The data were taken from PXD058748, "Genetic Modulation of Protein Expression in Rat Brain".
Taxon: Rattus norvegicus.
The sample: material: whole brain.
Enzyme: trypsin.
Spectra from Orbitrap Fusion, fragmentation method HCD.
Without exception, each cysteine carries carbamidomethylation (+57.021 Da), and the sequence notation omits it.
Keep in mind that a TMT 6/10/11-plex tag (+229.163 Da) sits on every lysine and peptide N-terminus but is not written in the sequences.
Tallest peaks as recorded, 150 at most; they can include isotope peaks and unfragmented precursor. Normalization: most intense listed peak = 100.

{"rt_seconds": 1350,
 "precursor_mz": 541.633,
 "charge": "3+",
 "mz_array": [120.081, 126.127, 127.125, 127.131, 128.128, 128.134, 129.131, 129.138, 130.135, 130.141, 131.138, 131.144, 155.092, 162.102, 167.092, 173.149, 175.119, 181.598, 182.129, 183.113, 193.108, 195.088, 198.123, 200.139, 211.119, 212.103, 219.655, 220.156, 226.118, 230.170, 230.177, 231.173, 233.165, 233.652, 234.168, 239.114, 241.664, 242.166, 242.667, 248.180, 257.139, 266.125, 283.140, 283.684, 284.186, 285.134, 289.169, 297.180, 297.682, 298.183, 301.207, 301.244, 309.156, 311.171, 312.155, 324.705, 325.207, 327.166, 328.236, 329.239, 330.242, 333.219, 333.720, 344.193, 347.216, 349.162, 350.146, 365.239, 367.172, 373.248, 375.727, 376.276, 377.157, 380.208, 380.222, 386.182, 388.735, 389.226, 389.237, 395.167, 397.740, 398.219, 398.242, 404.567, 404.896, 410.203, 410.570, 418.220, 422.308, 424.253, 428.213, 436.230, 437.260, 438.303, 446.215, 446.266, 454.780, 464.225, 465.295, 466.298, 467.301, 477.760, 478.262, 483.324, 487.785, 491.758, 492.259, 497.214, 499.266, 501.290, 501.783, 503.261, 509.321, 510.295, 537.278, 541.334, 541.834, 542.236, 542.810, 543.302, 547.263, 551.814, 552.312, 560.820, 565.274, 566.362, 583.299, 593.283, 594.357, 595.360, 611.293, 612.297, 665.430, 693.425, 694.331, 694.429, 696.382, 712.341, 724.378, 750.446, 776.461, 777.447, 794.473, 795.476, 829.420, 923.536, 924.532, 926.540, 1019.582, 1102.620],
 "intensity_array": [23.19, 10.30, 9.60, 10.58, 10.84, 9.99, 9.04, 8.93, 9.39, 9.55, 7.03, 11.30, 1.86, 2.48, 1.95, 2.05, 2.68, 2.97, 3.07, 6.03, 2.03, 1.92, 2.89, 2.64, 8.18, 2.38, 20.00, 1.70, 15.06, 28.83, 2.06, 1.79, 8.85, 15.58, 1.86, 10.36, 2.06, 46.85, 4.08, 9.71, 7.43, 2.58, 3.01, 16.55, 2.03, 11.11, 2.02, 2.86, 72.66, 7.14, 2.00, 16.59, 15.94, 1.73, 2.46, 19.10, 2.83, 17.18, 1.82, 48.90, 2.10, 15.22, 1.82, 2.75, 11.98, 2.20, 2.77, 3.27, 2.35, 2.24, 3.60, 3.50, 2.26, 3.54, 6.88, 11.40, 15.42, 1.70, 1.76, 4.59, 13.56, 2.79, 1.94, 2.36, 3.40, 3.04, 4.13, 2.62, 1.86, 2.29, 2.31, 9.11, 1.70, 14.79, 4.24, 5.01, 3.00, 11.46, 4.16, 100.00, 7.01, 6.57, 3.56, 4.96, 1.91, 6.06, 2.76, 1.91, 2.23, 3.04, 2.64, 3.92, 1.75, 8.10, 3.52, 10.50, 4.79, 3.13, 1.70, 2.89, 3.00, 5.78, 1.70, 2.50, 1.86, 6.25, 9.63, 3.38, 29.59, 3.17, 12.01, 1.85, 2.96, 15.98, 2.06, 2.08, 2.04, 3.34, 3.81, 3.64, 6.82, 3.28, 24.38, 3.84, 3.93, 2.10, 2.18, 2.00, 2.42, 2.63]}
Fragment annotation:
immonium F: 120.08
tag reporter: 126.13
tag reporter: 127.13
tag reporter: 127.13
tag reporter: 128.13
tag reporter: 128.13
tag reporter: 129.13
tag reporter: 129.14
tag reporter: 130.14
tag reporter: 130.14
tag reporter: 131.14
tag reporter: 131.14
int PQ-CO: 198.12
int TH-CO: 211.12
int PQ: 226.12
intact tag: 230.17
intact tag+i: 231.17
b2^2: 233.65
int TH: 239.11
int HF-CO: 257.14
int HQ: 266.13
int HF: 285.13
b3-NH3^2: 289.17
b3^2: 297.68
b3^2+i: 298.18
a1: 301.24
int TPQ-H2O: 309.16
int TPQ: 327.17
b1: 329.24
b1+i: 330.24
b4^2: 347.22
int QTH-H2O: 349.16
int QTH: 367.17
int THF: 386.18
b5-H2O^2: 388.74
b5-NH3^2: 389.23
b5-H2O^2+i: 389.24
b5^2: 397.74
int HFI: 398.22
b5^2+i: 398.24
int TPQT: 428.21
b6-H2O^2: 437.26
a2: 438.30
b6^2: 446.27
int PQTH: 464.23
b2: 466.30
b2+i: 467.30
int THFI: 499.27
b7-H2O^2: 501.29
b7-NH3^2: 501.78
y4: 503.26
b7^2: 510.30
b8-H2O^2: 551.81
b8-H2O^2+i: 552.31
b8^2: 560.82
a3: 566.36
b3: 594.36
b3+i: 595.36
int PQTHF: 611.29
int PQTHF+i: 612.30
a4: 665.43
b4: 693.43
b4+i: 694.43
int PQTHFI: 724.38
b5-H2O: 776.46
b5-NH3: 777.45
b5: 794.47
b5+i: 795.48
y7: 829.42
b7: 1019.58
b8-H2O: 1102.62
Proposed peptide: VHQVTPQTHFIS 99%
PTMs: only the fixed ones | Calculated monoisotopic mass: 1621.8779 Da | Explained intensity: 68% | Bond coverage: 8 of 11 | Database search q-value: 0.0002 | Order not fixed by the main ion series: H9-S12